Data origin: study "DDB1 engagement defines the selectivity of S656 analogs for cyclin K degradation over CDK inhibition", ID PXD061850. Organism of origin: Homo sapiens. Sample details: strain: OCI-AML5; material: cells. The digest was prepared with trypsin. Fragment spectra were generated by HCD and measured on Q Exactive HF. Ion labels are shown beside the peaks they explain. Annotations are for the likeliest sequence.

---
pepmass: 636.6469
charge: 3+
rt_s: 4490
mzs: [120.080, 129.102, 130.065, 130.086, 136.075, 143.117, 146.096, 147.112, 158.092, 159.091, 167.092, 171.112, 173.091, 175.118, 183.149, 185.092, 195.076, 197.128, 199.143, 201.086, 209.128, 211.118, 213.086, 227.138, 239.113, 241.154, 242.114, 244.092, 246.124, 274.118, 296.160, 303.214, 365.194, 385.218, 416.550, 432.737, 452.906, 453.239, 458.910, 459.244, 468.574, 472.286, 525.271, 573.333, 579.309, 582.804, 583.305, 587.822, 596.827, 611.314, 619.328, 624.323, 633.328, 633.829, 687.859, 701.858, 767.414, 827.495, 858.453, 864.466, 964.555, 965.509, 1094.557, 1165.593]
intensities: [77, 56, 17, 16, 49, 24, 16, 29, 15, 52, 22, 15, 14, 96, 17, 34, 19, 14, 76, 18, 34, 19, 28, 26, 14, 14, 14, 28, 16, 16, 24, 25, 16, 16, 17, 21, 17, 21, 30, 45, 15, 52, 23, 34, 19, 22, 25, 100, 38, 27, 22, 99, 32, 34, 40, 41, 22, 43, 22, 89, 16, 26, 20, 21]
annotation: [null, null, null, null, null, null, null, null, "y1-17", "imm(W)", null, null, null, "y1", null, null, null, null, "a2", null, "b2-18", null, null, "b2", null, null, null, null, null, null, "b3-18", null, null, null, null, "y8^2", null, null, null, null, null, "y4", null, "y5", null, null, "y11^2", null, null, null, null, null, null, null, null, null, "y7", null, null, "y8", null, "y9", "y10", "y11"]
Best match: [+26.0157]-LSSWDQAETPGHTPSLR
ID confidence: 85%
PTMs: an acetaldehyde adduct on the N-terminus
Error: +0.8 ppm
Neutral mass: 1906.919 Da